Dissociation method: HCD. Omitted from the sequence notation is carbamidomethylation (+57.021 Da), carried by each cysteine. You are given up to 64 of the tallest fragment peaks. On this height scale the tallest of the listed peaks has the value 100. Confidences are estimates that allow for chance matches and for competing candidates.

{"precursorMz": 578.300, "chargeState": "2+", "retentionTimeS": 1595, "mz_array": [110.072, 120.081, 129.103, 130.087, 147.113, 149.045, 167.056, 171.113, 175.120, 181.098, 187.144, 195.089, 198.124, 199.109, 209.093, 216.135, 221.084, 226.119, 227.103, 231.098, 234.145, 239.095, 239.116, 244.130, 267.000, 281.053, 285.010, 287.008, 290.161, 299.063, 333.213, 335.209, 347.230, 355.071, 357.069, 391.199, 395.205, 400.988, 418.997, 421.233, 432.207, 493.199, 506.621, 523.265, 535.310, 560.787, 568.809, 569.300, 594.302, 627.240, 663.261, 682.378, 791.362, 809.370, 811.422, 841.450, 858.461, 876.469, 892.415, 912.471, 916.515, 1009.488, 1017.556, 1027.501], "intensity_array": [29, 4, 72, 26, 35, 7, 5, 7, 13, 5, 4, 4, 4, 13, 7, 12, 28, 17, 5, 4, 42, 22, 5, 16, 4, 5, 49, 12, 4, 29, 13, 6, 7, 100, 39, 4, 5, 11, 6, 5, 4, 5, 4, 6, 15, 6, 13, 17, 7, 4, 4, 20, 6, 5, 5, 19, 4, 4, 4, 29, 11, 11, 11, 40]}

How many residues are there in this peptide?
10 amino acid residues.

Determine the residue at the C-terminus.
That is lysine (K).

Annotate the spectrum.
120.081 (Imm-F), 129.103 (y1-H2O), 130.087 (y1-NH3), 147.113 (y1), 216.135 (a2), 226.119 (b2-H2O), 227.103 (b2-NH3), 234.145 (y2), 244.130 (b2), 347.230 (y3), 535.310 (y5), 569.300 (precursor-H2O++), 682.378 (y6), 791.362 (b7-H2O), 809.370 (b7), 811.422 (y7), 912.471 (y8), 1009.488 (b9), 1027.501 (y9)

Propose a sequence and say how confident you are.
KDTEFSTISK
Estimated probability: 0.99

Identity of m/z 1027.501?
The signal at m/z 1027.501 is annotated y9: the last 9 residues (DTEFSTISK), charge 1+.